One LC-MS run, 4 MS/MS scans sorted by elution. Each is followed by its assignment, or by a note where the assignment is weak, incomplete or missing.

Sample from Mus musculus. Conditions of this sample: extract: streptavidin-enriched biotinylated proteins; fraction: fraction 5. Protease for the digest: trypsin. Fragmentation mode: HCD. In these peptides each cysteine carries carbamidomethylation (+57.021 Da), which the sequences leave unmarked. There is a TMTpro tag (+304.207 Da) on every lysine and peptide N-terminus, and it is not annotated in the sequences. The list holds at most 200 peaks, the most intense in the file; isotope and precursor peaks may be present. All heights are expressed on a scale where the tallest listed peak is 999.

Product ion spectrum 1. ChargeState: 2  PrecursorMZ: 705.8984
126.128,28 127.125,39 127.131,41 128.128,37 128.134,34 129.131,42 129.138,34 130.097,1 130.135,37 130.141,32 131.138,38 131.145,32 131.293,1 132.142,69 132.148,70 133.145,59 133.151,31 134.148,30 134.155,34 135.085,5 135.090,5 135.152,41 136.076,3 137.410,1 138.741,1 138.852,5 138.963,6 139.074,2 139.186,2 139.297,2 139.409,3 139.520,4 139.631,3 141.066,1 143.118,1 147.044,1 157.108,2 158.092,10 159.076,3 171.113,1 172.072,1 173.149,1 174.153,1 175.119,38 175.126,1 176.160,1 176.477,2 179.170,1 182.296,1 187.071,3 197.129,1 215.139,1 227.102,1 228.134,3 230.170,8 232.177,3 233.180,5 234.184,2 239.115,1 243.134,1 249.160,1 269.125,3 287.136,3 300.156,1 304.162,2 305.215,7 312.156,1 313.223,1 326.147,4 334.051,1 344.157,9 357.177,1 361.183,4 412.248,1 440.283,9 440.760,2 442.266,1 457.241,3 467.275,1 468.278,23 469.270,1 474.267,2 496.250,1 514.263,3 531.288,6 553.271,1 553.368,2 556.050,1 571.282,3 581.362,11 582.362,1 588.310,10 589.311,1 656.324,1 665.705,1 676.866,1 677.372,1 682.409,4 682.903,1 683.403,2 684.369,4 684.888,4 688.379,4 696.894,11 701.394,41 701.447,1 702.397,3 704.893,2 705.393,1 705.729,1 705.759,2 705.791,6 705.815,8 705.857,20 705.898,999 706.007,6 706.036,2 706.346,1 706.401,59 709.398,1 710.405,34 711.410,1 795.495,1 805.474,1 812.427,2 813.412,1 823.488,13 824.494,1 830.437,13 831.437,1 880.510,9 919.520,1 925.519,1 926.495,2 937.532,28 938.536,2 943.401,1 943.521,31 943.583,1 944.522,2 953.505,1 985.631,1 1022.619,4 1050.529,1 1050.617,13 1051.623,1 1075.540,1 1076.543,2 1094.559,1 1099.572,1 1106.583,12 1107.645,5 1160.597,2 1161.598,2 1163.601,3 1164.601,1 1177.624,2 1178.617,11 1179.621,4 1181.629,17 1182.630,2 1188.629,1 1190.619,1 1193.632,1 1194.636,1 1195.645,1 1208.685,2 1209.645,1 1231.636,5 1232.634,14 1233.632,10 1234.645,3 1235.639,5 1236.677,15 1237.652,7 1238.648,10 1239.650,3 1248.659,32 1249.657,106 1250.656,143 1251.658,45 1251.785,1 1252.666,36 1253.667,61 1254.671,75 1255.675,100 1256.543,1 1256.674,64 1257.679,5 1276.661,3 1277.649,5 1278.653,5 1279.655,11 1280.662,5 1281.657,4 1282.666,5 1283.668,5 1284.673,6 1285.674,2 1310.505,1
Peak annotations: [(126.128, "reporter ion"), (127.125, "reporter ion"), (127.131, "reporter ion"), (128.128, "reporter ion"), (128.134, "reporter ion"), (129.131, "reporter ion"), (129.138, "reporter ion"), (130.135, "reporter ion"), (130.141, "reporter ion"), (131.138, "reporter ion"), (131.145, "reporter ion"), (132.142, "reporter ion"), (132.148, "reporter ion"), (133.145, "reporter ion"), (133.151, "reporter ion"), (134.148, "reporter ion"), (134.155, "reporter ion"), (135.152, "reporter ion"), (136.076, "imm(Y)"), (157.108, "y1-18"), (158.092, "y1-17"), (175.119, "y1"), (228.134, "int LGG"), (287.136, "y2-17"), (300.156, "int ELG"), (304.162, "y2"), (305.215, "intact tag"), (344.157, "y3-17"), (357.177, "int ELGG"), (361.183, "y3"), (440.283, "a1"), (457.241, "y4-17"), (468.278, "b1"), (474.267, "y4"), (514.263, "y5-17"), (531.288, "y5"), (553.368, "a2"), (571.282, "y6-17"), (581.362, "b2"), (582.362, "b2 M+1"), (588.310, "y6"), (589.311, "y6 M+1"), (682.409, "a3"), (684.369, "y7-17"), (696.894, "precursor-18^2"), (701.394, "y7"), (702.397, "y7 M+1"), (705.898, "precursor^2"), (710.405, "b3"), (711.410, "b3 M+1"), (795.495, "a4"), (805.474, "b4-18"), (812.427, "y8-18"), (813.412, "y8-17"), (823.488, "b4"), (824.494, "b4 M+1"), (830.437, "y8"), (831.437, "y8 M+1"), (880.510, "b5"), (919.520, "b6-18"), (925.519, "y9-18"), (926.495, "y9-17"), (937.532, "b6"), (938.536, "b6 M+1"), (943.521, "y9"), (944.522, "y9 M+1"), (1022.619, "a7"), (1050.617, "b7"), (1051.623, "b7 M+1"), (1107.645, "b8"), (1208.685, "a9"), (1236.677, "b9")]
Proposed peptide: YLELGGLGER
Assignment confidence: toss-up, 50%
Other contenders: YIELGGLGER (toss-up, 50%)
Precursor neutral mass: 1409.782 Da

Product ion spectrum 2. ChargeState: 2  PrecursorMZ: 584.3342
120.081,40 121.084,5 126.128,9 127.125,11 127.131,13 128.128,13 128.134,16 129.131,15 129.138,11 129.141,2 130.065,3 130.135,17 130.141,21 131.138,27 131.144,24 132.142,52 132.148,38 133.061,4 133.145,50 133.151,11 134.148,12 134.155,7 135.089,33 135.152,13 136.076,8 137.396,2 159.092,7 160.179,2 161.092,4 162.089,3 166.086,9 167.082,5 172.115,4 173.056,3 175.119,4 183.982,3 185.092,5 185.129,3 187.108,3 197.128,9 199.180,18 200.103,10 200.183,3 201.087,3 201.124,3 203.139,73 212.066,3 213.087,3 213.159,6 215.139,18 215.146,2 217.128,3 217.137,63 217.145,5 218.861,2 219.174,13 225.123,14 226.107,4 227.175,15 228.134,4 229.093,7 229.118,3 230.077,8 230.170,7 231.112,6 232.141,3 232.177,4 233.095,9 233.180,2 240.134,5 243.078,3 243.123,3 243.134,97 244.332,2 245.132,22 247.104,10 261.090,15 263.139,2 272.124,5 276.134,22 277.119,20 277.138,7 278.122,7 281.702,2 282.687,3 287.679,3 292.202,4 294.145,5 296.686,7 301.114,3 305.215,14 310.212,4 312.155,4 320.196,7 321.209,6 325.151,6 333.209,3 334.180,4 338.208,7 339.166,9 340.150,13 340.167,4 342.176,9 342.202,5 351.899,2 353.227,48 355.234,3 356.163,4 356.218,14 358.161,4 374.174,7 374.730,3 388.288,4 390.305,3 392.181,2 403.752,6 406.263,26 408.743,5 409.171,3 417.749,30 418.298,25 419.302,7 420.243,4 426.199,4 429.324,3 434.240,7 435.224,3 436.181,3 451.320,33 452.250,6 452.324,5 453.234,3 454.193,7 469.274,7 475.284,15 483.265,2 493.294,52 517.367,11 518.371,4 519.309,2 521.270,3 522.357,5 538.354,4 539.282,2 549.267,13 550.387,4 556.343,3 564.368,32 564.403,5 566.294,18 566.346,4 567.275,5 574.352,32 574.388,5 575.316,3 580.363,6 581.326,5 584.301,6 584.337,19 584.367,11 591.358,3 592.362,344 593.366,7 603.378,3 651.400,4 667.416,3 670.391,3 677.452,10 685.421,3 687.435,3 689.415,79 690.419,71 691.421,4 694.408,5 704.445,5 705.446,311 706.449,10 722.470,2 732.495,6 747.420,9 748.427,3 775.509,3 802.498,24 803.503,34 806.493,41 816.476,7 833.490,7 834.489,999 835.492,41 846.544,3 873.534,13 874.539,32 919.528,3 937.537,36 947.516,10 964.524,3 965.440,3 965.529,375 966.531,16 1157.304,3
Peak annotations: [(126.128, "reporter ion"), (127.125, "reporter ion"), (127.131, "reporter ion"), (128.128, "reporter ion"), (128.134, "reporter ion"), (129.131, "reporter ion"), (129.138, "reporter ion"), (129.141, "reporter ion"), (130.135, "reporter ion"), (130.141, "reporter ion"), (131.138, "reporter ion"), (131.144, "reporter ion"), (132.142, "reporter ion"), (132.148, "reporter ion"), (133.145, "reporter ion"), (133.151, "reporter ion"), (134.148, "reporter ion"), (134.155, "reporter ion"), (135.152, "reporter ion"), (185.129, "y2-18"), (187.108, "int SV"), (203.139, "y2"), (213.159, "int VL"), (215.139, "int LE-28"), (217.137, "int MI-28"), (225.123, "int LE-18"), (233.095, "int EM-28"), (243.078, "int EM-18"), (243.134, "int LE"), (245.132, "int MI"), (261.090, "int EM"), (305.215, "intact tag"), (334.180, "y3"), (342.202, "int VLE"), (356.163, "int LEM-18"), (374.174, "int LEM"), (406.263, "b1"), (475.284, "b2-18"), (493.294, "b2"), (564.368, "a3"), (574.352, "b3-18"), (584.337, "precursor^2"), (592.362, "b3"), (593.366, "b3 M+1"), (677.452, "a4"), (687.435, "b4-18"), (705.446, "b4"), (706.449, "b4 M+1"), (806.493, "a5"), (816.476, "b5-18"), (834.489, "b5"), (835.492, "b5 M+1"), (937.537, "a6"), (947.516, "b6-18"), (965.529, "b6"), (966.531, "b6 M+1")]
Proposed peptide: TSVLEMIA
Assignment confidence: near certain, 99%
Other contenders: n/a
Calculated monoisotopic mass: 1166.6542 Da
Matched intensity: 73%
Cleavages seen: 6 of 7
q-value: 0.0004
Precursor neutral mass: 1166.654 Da

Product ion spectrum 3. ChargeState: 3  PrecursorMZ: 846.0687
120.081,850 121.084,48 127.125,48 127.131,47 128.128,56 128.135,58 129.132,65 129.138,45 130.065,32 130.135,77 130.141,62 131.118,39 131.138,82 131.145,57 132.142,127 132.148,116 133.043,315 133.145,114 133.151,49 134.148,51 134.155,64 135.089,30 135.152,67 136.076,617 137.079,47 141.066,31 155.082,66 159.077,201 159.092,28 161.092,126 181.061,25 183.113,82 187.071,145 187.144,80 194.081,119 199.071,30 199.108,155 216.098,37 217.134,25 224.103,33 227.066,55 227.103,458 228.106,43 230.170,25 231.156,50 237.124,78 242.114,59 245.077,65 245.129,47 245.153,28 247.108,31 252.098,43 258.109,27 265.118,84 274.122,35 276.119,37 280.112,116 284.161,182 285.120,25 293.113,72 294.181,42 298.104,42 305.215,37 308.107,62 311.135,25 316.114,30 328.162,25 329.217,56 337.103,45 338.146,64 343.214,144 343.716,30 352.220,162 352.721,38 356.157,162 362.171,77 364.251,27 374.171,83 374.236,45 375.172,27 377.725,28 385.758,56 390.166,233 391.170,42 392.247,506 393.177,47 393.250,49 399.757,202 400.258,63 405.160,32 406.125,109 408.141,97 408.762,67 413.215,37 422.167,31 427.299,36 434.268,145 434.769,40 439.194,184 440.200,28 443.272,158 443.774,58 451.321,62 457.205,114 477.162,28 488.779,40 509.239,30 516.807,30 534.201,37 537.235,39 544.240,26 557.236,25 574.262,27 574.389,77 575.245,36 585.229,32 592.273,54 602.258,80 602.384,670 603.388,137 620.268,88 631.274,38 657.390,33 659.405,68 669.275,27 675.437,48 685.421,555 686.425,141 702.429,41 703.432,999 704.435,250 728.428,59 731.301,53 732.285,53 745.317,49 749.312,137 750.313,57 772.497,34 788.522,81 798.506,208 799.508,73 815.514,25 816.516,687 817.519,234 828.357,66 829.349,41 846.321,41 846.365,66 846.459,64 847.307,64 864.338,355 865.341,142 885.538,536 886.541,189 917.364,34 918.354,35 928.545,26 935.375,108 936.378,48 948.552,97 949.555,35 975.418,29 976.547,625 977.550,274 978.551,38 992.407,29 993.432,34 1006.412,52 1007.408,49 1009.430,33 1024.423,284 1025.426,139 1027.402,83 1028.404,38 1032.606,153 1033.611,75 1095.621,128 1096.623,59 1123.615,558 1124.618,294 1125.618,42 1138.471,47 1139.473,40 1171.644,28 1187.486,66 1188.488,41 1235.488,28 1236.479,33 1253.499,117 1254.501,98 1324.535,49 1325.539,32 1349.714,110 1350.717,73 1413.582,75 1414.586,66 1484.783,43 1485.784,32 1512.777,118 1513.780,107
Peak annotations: [(120.081, "imm(F)"), (121.084, "imm(F) M+1"), (127.125, "reporter ion"), (127.131, "reporter ion"), (128.128, "reporter ion"), (128.135, "reporter ion"), (129.132, "reporter ion"), (129.138, "reporter ion"), (130.135, "reporter ion"), (130.141, "reporter ion"), (131.138, "reporter ion"), (131.145, "reporter ion"), (132.142, "reporter ion"), (132.148, "reporter ion"), (133.043, "imm(C(cam))"), (133.145, "reporter ion"), (133.151, "reporter ion"), (134.148, "reporter ion"), (134.155, "reporter ion"), (135.152, "reporter ion"), (136.076, "imm(Y)"), (137.079, "imm(Y) M+1"), (155.082, "int PG"), (159.077, "int DA-28"), (161.092, "y2"), (187.071, "int DA"), (199.108, "int PE-28"), (216.098, "int NT"), (217.134, "int FP-28"), (224.103, "int PGS-18"), (227.066, "int ED-18"), (227.103, "int PE"), (228.106, "int PE M+1"), (237.124, "int TY-28"), (242.114, "int PGS"), (245.077, "int ED"), (245.129, "int FP"), (247.108, "int TY-18"), (258.109, "y3-18"), (265.118, "int TY"), (274.122, "int IC"), (276.119, "y3"), (280.112, "int CF-28"), (293.113, "int EY"), (298.104, "int EDA-18"), (305.215, "intact tag"), (308.107, "int CF"), (316.114, "int EDA"), (356.157, "int PGSN"), (364.251, "a1"), (374.171, "int FPE"), (375.172, "int TIC"), (390.166, "int PEY"), (391.170, "int PEY M+1"), (392.247, "b1"), (393.250, "b1 M+1"), (405.160, "y4"), (408.141, "int YED"), (457.205, "int PGSNT"), (534.201, "int CFPE"), (537.235, "int FPEY"), (544.240, "int PEYPG"), (574.389, "a3"), (602.384, "b3"), (603.388, "b3 M+1"), (620.268, "int PGSNTY"), (631.274, "int PEYPGS"), (669.275, "y6"), (675.437, "a4"), (685.421, "b4-18"), (686.425, "b4-18 M+1"), (703.432, "b4"), (704.435, "b4 M+1"), (788.522, "a5"), (798.506, "b5-18"), (799.508, "b5-18 M+1"), (816.516, "b5"), (817.519, "b5 M+1"), (948.552, "a6"), (949.555, "a6 M+1"), (976.547, "b6"), (977.550, "b6 M+1"), (978.551, "b6 M+2"), (1006.412, "y10-18"), (1007.408, "y10-18 M+1"), (1024.423, "y10"), (1025.426, "y10 M+1"), (1095.621, "a7"), (1096.623, "a7 M+1"), (1123.615, "b7"), (1124.618, "b7 M+1"), (1125.618, "b7 M+2"), (1187.486, "y11"), (1188.488, "y11 M+1"), (1349.714, "b9"), (1350.717, "b9 M+1"), (1413.582, "y13"), (1414.586, "y13 M+1"), (1484.783, "a10"), (1485.784, "a10 M+1"), (1512.777, "b10"), (1513.780, "b10 M+1")]
Proposed peptide: SPLTICFPEYPGSNTYEDAA
Assignment confidence: near certain, 99%
Other contenders: n/a
Calculated monoisotopic mass: 2535.1800 Da
Matched intensity: 68%
Cleavages seen: 12 of 19
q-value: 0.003
Taxon: Mus musculus
Precursor neutral mass: 2535.184 Da

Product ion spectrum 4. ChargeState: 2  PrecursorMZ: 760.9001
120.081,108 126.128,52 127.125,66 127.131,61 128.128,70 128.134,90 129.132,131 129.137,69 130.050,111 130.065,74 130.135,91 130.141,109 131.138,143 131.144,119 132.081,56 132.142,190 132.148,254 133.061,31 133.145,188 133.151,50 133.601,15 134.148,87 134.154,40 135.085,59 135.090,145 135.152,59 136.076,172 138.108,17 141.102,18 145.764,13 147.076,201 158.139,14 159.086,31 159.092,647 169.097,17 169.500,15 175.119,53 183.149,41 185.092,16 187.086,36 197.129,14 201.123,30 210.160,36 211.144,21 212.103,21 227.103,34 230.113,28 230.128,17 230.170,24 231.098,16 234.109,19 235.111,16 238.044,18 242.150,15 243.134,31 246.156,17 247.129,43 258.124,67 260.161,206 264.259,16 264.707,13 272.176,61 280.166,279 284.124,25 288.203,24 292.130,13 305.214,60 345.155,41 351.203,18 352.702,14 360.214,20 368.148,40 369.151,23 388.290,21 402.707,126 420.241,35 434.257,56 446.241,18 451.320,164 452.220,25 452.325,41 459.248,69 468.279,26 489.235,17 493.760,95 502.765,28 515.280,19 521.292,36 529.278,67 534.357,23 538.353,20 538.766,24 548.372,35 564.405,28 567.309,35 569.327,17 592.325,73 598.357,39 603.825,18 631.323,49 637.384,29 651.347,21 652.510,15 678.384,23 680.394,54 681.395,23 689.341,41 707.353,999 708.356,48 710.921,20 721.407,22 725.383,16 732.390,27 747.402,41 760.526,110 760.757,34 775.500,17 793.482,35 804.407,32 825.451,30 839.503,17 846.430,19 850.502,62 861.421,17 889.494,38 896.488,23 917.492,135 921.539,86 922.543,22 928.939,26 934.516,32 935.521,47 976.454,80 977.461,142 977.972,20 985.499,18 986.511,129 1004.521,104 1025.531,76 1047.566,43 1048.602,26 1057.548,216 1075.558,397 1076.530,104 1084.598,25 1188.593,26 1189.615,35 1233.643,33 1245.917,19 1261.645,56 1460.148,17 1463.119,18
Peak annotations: [(126.128, "reporter ion"), (127.125, "reporter ion"), (127.131, "reporter ion"), (128.128, "reporter ion"), (128.134, "reporter ion"), (129.132, "reporter ion"), (129.137, "reporter ion"), (130.135, "reporter ion"), (130.141, "reporter ion"), (131.138, "reporter ion"), (131.144, "reporter ion"), (132.142, "reporter ion"), (132.148, "reporter ion"), (133.145, "reporter ion"), (133.151, "reporter ion"), (134.148, "reporter ion"), (134.154, "reporter ion"), (135.152, "reporter ion"), (147.076, "y1"), (159.092, "imm(W)"), (183.149, "int PL-28"), (201.123, "int LS"), (211.144, "int PL"), (230.128, "int AW-28"), (242.150, "y2-18"), (243.134, "y2-17"), (258.124, "int AW"), (260.161, "y2"), (284.124, "int ADP"), (305.214, "intact tag"), (345.155, "int SAW"), (434.257, "b1"), (446.241, "y3"), (521.292, "b2"), (592.325, "b3"), (689.341, "b4-18"), (707.353, "b4"), (708.356, "b4 M+1"), (804.407, "b5"), (889.494, "a6"), (917.492, "b6"), (986.511, "b7-18"), (1004.521, "b7"), (1047.566, "a8"), (1057.548, "b8-18"), (1075.558, "b8"), (1233.643, "a9"), (1261.645, "b9")]
Proposed peptide: ESADPLSAWLQ
Assignment confidence: near certain, 99%
Other contenders: n/a
Calculated monoisotopic mass: 1519.7843 Da
Matched intensity: 57%
Cleavages seen: 10 of 10
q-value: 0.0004
Taxon: Mus musculus
Precursor neutral mass: 1519.786 Da